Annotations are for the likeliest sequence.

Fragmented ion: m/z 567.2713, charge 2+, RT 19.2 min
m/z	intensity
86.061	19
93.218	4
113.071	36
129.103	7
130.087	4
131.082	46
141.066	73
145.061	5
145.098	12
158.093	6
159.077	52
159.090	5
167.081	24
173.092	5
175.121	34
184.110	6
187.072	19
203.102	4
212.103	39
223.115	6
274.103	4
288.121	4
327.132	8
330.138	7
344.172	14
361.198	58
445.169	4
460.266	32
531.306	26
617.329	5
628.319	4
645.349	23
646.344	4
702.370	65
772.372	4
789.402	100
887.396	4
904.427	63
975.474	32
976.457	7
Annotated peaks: 131.082 -> a2; 141.066 -> b2-18; 145.061 -> int(SG); 145.098 -> int(TA-28); 158.093 -> y1-17; 159.077 -> b2; 159.090 -> imm W; 173.092 -> int(TA); 175.121 -> y1; 187.072 -> int(AD); 212.103 -> b3-18; 274.103 -> int(ADS); 288.121 -> int(TAD); 327.132 -> b4-18; 344.172 -> y2-17; 361.198 -> y2; 460.266 -> y3; 531.306 -> y4; 628.319 -> y5-17; 645.349 -> y5; 702.370 -> y6; 772.372 -> y7-17; 789.402 -> y7; 887.396 -> y8-17; 904.427 -> y8; 975.474 -> y9
Best match: GTADSGNAVWR, probability 99%
Formula: C47H72N16O17
Error: +1.7 ppm
Explained intensity: 84%
Backbone bonds with an ion: 9 of 10
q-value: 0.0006
Species: Sordaria macrospora
Measured neutral mass: 1132.528 Da
Order taken from the database: G1-T2

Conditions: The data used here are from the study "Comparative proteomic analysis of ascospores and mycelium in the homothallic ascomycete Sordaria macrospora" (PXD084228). The sample derives from Sordaria macrospora. Sample conditions: genotype: wild type; medium: SWG medium. Protein digestion was performed with trypsin. Acquisition: HCD on Q Exactive HF.